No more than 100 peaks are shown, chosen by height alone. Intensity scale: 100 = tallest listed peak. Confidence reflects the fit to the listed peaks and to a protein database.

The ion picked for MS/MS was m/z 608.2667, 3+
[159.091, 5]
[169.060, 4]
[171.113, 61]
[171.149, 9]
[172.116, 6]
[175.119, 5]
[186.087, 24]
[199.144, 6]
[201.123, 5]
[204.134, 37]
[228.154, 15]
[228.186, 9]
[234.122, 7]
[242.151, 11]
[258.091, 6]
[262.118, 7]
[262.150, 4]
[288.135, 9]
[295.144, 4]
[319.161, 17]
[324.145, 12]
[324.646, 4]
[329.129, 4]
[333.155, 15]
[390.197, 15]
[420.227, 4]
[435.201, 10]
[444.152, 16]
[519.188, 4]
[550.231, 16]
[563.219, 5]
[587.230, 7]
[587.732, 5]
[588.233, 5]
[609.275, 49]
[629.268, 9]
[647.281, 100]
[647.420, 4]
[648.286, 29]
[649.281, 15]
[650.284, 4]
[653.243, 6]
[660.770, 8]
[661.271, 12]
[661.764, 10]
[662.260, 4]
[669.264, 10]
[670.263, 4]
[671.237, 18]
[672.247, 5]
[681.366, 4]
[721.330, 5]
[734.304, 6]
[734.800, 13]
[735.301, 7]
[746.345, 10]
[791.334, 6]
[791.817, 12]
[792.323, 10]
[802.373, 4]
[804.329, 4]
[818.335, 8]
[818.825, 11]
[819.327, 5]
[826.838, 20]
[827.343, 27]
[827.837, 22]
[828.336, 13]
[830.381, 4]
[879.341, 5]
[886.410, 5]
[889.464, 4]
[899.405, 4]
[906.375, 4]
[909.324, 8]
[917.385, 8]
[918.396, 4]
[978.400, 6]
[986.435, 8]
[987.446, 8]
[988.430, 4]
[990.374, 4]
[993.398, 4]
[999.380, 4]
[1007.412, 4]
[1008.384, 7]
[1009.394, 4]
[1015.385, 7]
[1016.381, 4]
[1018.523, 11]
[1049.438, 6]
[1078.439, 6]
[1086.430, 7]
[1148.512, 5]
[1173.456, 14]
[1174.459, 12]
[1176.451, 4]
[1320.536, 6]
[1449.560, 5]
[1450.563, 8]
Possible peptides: no peptide assigned
Precursor neutral mass: 1821.778 Da

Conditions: Sample from Equus caballus. Recorded for this sample: material: spermatozoa (semen pellet). Protease for the digest: trypsin. MS instrument: Q Exactive HF | fragmentation: HCD.